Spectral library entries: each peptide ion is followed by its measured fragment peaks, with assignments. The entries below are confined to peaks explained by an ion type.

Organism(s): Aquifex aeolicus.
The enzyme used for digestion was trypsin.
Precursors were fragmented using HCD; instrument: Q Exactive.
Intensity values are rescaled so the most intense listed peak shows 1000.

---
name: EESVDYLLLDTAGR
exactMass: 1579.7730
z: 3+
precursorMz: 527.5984
peak_list:
  158.092: 64  # y1-NH3
  175.119: 236  # y1
  187.107: 76  # internal SV
  199.179: 199  # internal LL-CO
  201.123: 130  # internal LD-CO
  227.175: 119  # internal LL
  229.119: 198  # internal LD
  232.138: 68  # y2
  241.082: 85  # b2-H2O
  249.159: 74  # internal YL-CO
  251.102: 91  # internal DY-CO
  259.091: 69  # b2
  277.154: 55  # internal YL
  279.097: 112  # internal DY
  286.148: 51  # y3-NH3
  302.135: 89  # internal SVD
  303.178: 163  # y3
  328.113: 107  # b3-H2O
  330.167: 72  # internal LDT
  392.182: 96  # internal DYL
  404.226: 616  # y4
  427.182: 74  # b4-H2O
  501.243: 112  # y5-H2O
  519.253: 1000  # y5
  542.209: 225  # b5-H2O
  614.326: 63  # y6-H2O
  632.337: 839  # y6
  705.271: 185  # b6-H2O
  723.286: 101  # b6
  745.419: 414  # y7
  818.347: 85  # b7-H2O
  836.367: 66  # b7
  858.509: 52  # y8
  949.450: 58  # b8
Confidence: near certain

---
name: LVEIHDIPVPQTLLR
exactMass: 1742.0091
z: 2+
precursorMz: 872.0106
peak_list:
  175.119: 142  # y1
  185.164: 103  # a2
  197.129: 68  # internal PV
  201.123: 124  # internal VE-CO
  213.160: 100  # b2
  215.139: 128  # internal TL
  229.119: 197  # internal VE
  243.134: 58  # internal EI
  253.093: 97  # internal HD
  342.202: 293  # b3
  366.178: 137  # internal IHD
  479.264: 58  # internal VEIH
  564.351: 61  # a5
  592.348: 134  # b5
  644.880: 184  # y11 2+
  701.419: 91  # y12 2+
  707.374: 339  # b6
  727.442: 139  # y6
  820.460: 201  # b7
  923.567: 1000  # y8
  1036.656: 222  # y9
  1151.677: 312  # y10
  1288.737: 249  # y11
Confidence: near certain

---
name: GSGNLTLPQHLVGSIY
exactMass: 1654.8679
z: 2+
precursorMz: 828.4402
peak_list:
  172.071: 123  # internal GN
  173.128: 152  # internal SI-CO
  182.081: 172  # y1
  185.165: 120  # internal LV-CO
  201.124: 157  # internal SI
  213.160: 137  # internal LV
  215.140: 281  # internal LT
  226.119: 124  # internal PQ
  240.134: 315  # internal GSI-H2O
  258.145: 152  # internal GSI
  295.165: 233  # y2
  316.125: 241  # b4
  363.178: 178  # internal PQH
  401.214: 197  # a5
  412.182: 245  # b5-NH3
  429.208: 449  # b5
  476.262: 495  # internal LPQH
  512.247: 242  # b6-H2O
  513.228: 261  # b6-NH3
  530.258: 172  # b6
  575.333: 477  # internal PQHLV
  625.332: 307  # b7-H2O
  626.320: 233  # b7-NH3
  632.350: 144  # internal PQHLVG
  643.344: 198  # b7
  719.387: 304  # y13-NH3 2+
  788.431: 221  # y7
  995.538: 172  # y9-H2O
  1013.543: 1000  # y9
  1118.583: 151  # b11
  1126.618: 346  # y10
  1217.663: 328  # b12
  1227.668: 420  # y11
  1343.707: 224  # b14-H2O
  1361.716: 199  # b14
Confidence: near certain